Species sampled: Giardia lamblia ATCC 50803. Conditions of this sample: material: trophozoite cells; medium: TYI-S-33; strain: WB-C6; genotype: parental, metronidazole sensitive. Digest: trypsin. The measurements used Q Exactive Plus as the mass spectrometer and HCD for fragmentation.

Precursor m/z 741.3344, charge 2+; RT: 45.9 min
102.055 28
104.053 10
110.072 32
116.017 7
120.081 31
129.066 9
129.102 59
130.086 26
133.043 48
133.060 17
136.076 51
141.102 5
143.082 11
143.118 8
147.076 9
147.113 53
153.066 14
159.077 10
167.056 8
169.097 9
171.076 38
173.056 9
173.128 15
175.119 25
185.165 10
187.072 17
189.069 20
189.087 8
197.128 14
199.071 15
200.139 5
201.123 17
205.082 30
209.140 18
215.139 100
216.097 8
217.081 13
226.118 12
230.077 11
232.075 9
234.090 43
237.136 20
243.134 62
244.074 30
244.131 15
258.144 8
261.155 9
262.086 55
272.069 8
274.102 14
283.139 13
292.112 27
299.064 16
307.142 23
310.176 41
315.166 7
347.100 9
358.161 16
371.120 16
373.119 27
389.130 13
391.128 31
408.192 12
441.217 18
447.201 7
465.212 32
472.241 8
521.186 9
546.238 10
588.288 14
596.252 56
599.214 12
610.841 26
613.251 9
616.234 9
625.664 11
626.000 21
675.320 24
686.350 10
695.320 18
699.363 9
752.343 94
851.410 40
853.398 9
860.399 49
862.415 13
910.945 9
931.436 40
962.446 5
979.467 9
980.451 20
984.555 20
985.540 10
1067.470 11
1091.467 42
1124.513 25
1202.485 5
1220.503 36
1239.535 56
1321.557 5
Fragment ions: 147.113 y1 | 307.142 y2 | 408.192 y3 | 465.212 y4 | 596.252 y5 | 695.320 y6 | 752.343 y7 | 851.410 y8 | 980.451 y9 | 1124.513 y11 | 1239.535 y12 | 243.134 b2 | 358.161 b3 | 129.102 y1-H2O | 130.086 y1-NH3 | 447.201 y4-H2O | 962.446 y9-H2O | 613.251 b6-H2O | 215.139 a2 | 274.102 int(GSE) | 389.130 int(EDGS) | 102.055 E immonium | 104.053 M immonium | 133.043 C(cam) immonium
Matches:
- LEDGSEVGVMGTC(cam)K (prob. 0.99)
Theoretical neutral mass: 1480.6538 Da; Error: +0.3 ppm; Backbone bonds with an ion: 11 of 13; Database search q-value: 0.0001; Taxon: Giardia intestinalis; Measured neutral mass: 1480.654 Da